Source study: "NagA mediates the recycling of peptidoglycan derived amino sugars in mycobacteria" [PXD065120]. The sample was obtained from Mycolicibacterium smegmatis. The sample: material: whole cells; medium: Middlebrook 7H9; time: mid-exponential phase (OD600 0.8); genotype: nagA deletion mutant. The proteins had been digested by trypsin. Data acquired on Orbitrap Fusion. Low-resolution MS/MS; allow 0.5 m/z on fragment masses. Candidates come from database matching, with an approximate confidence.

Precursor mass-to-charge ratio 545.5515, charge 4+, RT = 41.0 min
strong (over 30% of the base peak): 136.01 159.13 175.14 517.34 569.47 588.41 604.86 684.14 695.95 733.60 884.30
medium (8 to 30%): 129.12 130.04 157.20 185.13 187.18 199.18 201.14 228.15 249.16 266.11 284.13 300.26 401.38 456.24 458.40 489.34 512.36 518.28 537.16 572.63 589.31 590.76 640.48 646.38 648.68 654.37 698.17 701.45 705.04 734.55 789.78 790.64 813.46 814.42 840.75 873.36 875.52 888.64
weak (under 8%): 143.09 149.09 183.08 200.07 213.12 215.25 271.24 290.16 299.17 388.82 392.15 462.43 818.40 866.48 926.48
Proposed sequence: SVIISTLVAAAHHEHANRPR
Conf.: 99%
Alternatives: none
Formula: C94H155N33O27; Backbone bonds with an ion: 10 of 19; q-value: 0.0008
Fragment ions: 175.14 is y1 +R | 648.68 is y11^2 | 684.14 is y12^2 +A | 733.60 is y13^2 +V | 789.78 is y14^2 +L | 840.75 is y15^2 +T | 884.30 is y16^2 +S | 698.17 is y19^3 +VII | 187.18 is b2 +SV | 300.26 is b3 +I | 813.46 is b8 | 866.48 is b9-H2O | 159.13 is a2 | 814.42 is b8 iso1